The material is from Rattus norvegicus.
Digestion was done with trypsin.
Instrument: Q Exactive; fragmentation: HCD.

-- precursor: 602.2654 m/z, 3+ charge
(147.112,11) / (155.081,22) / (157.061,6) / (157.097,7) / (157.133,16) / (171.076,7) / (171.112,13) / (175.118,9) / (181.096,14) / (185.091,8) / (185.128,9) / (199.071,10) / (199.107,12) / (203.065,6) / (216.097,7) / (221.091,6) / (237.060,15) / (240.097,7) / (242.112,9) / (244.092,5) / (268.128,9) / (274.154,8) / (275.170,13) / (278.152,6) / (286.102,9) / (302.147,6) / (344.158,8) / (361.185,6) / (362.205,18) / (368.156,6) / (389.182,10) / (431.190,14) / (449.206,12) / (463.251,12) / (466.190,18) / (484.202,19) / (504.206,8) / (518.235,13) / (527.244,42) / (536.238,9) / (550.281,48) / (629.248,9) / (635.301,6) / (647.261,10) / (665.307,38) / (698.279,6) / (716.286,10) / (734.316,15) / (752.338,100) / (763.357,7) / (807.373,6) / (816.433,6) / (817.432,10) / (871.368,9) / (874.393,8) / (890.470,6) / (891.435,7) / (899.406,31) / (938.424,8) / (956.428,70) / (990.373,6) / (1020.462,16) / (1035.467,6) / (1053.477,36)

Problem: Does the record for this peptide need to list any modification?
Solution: No reportable modification.

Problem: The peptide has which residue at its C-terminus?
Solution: Lysine, K.

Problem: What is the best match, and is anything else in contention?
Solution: ESSPTYSPGFSDSTSGAK
Confidence: confident, 99%

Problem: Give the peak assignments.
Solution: 147.112 is y1 | 155.081 is internal PG | 157.097 is internal SP-CO | 171.112 is internal PT-CO | 181.096 is internal PT-H2O | 185.091 is internal SP | 199.071 is b2-H2O | 199.107 is internal PT | 203.065 is internal SD | 216.097 is internal SGA | 242.112 is internal SPG | 275.170 is y3 | 286.102 is b3-H2O | 302.147 is internal PGF | 362.205 is y4 | 368.156 is y8-NH3 2+ | 389.182 is internal SPGF | 463.251 is y5 | 484.202 is b5-H2O | 504.206 is internal PGFSD | 518.235 is y11-H2O 2+ | 527.244 is y11 2+ | 550.281 is y6 | 647.261 is b6-H2O | 665.307 is y7 | 752.338 is y8 | 899.406 is y9 | 938.424 is y10-H2O | 956.428 is y10 | 1035.467 is y11-H2O | 1053.477 is y11

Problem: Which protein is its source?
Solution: Microtubule-associated protein 1B (Map1b, P15205), residues 1784 to 1801.

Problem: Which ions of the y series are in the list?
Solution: y1, y3, y4, y5, y6, y7, y8, y9, y10 and y11.

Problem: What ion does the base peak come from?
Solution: Ion: y8. m/z: 752.338. Corresponds to the last 8 residues (SDSTSGAK), charge 1+.